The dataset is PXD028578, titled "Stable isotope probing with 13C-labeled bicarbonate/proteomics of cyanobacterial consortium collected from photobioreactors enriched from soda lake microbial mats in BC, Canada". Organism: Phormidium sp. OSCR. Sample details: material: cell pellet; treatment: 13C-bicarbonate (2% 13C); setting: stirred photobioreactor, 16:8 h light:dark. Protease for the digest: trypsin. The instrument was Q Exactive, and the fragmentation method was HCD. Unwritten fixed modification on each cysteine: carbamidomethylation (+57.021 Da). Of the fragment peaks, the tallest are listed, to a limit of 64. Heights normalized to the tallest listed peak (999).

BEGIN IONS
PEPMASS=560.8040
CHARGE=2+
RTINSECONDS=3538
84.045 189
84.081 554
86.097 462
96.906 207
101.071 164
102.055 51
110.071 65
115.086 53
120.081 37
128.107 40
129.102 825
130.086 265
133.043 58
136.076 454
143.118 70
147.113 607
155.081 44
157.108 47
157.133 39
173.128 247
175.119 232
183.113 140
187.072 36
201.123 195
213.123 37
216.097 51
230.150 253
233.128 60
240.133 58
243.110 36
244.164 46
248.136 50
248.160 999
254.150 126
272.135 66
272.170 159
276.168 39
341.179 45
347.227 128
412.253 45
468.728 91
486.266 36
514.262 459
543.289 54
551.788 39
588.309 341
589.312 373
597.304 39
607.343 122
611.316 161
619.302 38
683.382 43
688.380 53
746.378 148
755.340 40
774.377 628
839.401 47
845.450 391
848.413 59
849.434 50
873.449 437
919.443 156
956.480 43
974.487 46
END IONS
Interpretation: RDIEPYVTK
Chance of being right: 99%
Calculated mass: 1119.5924 Da
Precursor error: +0.9 ppm
Explained intensity: 71%
Cleavage: one end was not made by the enzyme
Order taken from the database: R1-D2, I3-E4
Peaks accounted for: imm E-H2O at 84.045, imm K-NH3 at 84.081, imm L/I at 86.097, imm E at 102.055, y1-H2O+ at 129.102, y1-NH3+ at 130.086, imm Y at 136.076, y1+ at 147.113, internal-VT-CO at 173.128, internal-VT-H2O at 183.113, internal-VT at 201.123, y2-H2O+ at 230.150, y2+ at 248.160, b2+ at 272.135, y3+ at 347.227, a4+ at 486.266, b4+ at 514.262, y5+ at 607.343, b5+ at 611.316, a6+ at 746.378, b6+ at 774.377, a7+ at 845.450, b7+ at 873.449, b8-H2O+ at 956.480, b8+ at 974.487